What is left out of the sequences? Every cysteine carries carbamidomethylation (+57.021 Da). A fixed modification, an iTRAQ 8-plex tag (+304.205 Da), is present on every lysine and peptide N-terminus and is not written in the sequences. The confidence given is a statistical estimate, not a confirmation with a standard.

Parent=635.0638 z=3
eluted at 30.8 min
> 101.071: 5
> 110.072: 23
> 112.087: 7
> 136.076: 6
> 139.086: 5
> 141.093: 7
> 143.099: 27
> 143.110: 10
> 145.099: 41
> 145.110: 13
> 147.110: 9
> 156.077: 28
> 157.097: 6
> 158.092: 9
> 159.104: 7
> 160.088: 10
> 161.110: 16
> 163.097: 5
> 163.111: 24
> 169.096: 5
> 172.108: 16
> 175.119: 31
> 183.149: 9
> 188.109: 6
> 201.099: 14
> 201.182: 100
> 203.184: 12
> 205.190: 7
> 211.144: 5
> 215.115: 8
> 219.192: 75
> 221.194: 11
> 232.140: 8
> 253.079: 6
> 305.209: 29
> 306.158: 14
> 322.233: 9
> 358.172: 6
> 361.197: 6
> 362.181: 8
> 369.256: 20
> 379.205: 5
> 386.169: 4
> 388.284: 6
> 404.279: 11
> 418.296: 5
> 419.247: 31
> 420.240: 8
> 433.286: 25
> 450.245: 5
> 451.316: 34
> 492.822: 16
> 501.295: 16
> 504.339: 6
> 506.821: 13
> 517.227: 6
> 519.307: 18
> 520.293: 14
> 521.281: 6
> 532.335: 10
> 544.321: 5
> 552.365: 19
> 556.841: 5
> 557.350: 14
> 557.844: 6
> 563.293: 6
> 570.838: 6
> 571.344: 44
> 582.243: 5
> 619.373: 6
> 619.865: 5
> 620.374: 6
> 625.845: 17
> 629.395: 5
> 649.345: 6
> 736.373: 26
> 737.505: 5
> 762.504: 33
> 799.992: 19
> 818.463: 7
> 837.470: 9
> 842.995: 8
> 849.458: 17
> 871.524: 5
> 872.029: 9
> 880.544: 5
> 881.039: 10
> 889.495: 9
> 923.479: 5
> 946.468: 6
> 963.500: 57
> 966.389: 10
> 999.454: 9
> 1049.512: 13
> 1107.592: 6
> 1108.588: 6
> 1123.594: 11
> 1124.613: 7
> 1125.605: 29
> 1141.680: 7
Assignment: KQFEPLTK
Assignment confidence: very strong
Next best: -
Modified residues: only the fixed ones
Calculated monoisotopic mass: 1902.1707 Da
Intensity explained: 18%
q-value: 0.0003
Order taken from the database: none
Identified fragments: 451.32 [y1], 552.37 [y2], 762.50 [y4], 737.51 [b1], 369.26 [b1²⁺], 433.29 [b2²⁺], 506.82 [b3²⁺], 1141.68 [b4], 571.34 [b4²⁺], 619.87 [b5²⁺], 629.40 [precursor-NH3³⁺], 101.07 [immonium Q], 305.21 [tag ion]
Another precursor seems to contribute: NISQAAFGR, 2+, precursor 634.36. Ions: 175.12 [y1], 232.14 [y2], 379.21 [y3], 450.25 [y4], 521.28 [y5], 532.34 [b2], 736.37 [y7], 818.46 [b5], 849.46 [y8], 889.50 [b6]

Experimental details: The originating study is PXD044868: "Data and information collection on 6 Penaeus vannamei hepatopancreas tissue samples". The sample is from Penaeus vannamei. Sample conditions: material: hepatopancreas; treatment: white spot syndrome virus infection; time: 12 h post infection. The digesting enzyme was trypsin. These spectra were measured on Q Exactive HF.